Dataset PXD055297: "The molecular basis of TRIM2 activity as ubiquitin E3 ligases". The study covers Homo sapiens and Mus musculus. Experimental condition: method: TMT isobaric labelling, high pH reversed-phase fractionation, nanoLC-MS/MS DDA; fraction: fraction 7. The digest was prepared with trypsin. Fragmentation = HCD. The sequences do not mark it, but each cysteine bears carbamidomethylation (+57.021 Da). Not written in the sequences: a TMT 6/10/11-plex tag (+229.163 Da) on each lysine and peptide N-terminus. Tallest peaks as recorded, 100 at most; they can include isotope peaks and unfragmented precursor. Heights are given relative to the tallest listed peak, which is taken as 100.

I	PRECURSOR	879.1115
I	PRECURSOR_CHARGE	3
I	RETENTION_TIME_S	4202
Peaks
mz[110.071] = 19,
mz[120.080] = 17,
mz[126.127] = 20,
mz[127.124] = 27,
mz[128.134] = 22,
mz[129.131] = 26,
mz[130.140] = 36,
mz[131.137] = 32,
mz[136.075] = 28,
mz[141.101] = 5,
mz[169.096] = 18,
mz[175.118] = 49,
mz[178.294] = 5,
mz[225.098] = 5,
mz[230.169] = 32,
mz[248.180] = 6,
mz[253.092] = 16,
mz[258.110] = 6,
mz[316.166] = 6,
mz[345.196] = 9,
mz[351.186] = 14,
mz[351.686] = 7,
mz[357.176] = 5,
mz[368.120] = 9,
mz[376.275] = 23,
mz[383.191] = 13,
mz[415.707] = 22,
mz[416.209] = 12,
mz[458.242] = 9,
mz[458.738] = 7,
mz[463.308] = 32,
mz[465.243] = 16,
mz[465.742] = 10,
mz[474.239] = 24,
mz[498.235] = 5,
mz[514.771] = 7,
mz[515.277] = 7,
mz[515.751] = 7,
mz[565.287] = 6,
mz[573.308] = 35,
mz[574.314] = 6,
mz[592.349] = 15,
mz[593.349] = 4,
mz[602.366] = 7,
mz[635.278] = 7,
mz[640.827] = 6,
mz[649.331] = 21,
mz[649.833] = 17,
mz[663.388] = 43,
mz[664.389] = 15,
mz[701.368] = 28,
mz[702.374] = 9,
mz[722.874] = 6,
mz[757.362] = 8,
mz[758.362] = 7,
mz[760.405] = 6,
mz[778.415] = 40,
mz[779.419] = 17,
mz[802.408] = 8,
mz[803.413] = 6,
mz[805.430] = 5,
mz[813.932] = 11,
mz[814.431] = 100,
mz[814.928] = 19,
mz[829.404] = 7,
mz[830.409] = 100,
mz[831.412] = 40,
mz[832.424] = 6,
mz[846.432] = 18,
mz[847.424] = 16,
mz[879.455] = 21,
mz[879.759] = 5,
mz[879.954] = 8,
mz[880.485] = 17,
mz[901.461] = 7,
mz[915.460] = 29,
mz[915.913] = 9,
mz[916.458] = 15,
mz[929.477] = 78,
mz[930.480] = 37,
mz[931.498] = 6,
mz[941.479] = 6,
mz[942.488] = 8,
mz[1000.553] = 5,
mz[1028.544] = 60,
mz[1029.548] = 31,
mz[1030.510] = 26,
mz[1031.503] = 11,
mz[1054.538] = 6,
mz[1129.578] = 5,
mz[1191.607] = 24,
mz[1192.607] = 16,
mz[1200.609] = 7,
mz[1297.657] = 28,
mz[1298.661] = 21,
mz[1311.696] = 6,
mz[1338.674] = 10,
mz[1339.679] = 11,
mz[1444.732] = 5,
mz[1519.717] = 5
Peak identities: imm. H at 110.071, imm. F at 120.080, tag reporter at 126.127, tag reporter at 127.124, tag reporter at 128.134, tag reporter at 129.131, tag reporter at 130.140, tag reporter at 131.137, imm. Y at 136.075, int(PA-CO) at 141.101, int(PA) at 169.096, int(DH-CO) at 225.098, cleaved tag at 230.169, int(DH) at 253.092, int(QE) at 258.110, int(FPA) at 316.166, b1 at 345.196, int(EVQ) at 357.176, int(DHD) at 368.120, y1 at 376.275, int(PAVD) at 383.191, y6^2 at 458.242, y2 at 463.308, b2 at 474.239, y7^2 at 515.751, y8^2 at 565.287, b3 at 573.308, b3 13C at 574.314, y3 at 592.349, y3 13C at 593.349, int(PAVDHD) at 635.278, y10^2 at 649.331, y10^2 13C at 649.833, y4 at 663.388, y4 13C at 664.389, b4 at 701.368, b4 13C at 702.374, y11^2 at 722.874, y5-H2O at 760.405, y5 at 778.415, y5 13C at 779.419, b5 at 830.409, b5 13C at 831.412, b6 at 929.477, b6 13C at 930.480, a7 at 1000.553, b7 at 1028.544, b7 13C at 1029.548, b8 at 1191.607, b8 13C at 1192.607, y9 at 1200.609, y10 at 1297.657, y10 13C at 1298.661, b9 at 1338.674, b9 13C at 1339.679, y11 at 1444.732
Best hit: DEVQEVVYFPAVDHDAESK [99%]
Modifications: only the fixed ones
Share of listed intensity explained: 67%
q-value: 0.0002
Protein match: Secernin-1 (Scrn1, Q9CZC8)
Position in protein: 33-51
Taxon: Mus musculus
Observed mass: 2634.313 Da